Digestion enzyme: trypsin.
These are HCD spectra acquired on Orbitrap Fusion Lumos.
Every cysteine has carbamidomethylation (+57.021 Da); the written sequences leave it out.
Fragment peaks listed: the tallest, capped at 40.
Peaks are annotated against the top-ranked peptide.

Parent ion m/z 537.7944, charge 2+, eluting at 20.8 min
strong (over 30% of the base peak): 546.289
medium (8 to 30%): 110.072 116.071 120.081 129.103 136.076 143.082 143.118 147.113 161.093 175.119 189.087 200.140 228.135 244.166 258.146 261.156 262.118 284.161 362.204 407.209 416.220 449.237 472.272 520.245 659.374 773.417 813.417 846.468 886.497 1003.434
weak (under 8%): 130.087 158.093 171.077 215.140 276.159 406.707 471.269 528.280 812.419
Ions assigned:
147.113,y1 +K
261.156,y3 +GG
362.204,y4 +T
449.237,y5 +S
546.289,y6 +P
659.374,y7 +I
773.417,y8 +N
886.497,y9 +L
189.087,b2 +ST
129.103,y1-H2O
130.087,y1-NH3
528.280,y6-H2O
171.077,b2-H2O
284.161,b3-H2O
161.093,a2
200.140,internal LN-CO
215.140,internal TL
228.135,internal LN
Proposed peptides:
- STLNIPSTGGK | firm
Modified residues: none; Elemental formula: C45H79N13O17; Matched intensity: 57%; Backbone bonds with an ion: 8 of 10; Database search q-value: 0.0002; Residues the ladder does not order: S1-T2